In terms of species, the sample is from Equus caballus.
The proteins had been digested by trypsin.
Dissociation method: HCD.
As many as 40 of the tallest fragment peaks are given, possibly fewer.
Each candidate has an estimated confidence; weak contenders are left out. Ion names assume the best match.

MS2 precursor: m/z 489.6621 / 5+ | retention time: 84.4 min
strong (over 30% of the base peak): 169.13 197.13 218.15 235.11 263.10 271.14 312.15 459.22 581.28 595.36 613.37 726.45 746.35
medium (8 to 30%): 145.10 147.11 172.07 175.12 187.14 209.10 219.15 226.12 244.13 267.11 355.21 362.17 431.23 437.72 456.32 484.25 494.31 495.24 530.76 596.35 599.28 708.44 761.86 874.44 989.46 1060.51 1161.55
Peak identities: 312.15 -> int(PVD), 169.13 -> int(PV-CO), 581.28 -> y10++, 746.35 -> y6, 613.37 -> b6, 726.45 -> b7, 235.11 -> int(DF-CO), 459.22 -> int(PVDF), 271.14 -> b3, 218.15 -> y2, 263.10 -> int(DF), 595.36 -> b6-H2O, 197.13 -> int(PV), 599.28 -> y5, 530.76 -> y9++, 484.25 -> y4, 989.46 -> y8, 147.11 -> y1, 1161.55 -> y10, 1060.51 -> y9, 874.44 -> y7, 355.21 -> y3, 172.07 -> b2, 761.86 -> y13++, 708.44 -> b7-H2O, 456.32 -> int(KITL), 494.31 -> b5-H2O, 362.17 -> int(VDF), 267.11 -> int(EH), 437.72 -> y7++, 495.24 -> y8++, 244.13 -> int(DK), 209.10 -> int(HA)
Possible identities:
1. NGVKITLPVDFVTADKFDEHAK - firm, 99%
Mods: none; Mass error: -0.2 ppm; Intensity explained: 88%; Cleavages seen: 15 of 21; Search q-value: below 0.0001; Neutral mass: 2443.274 Da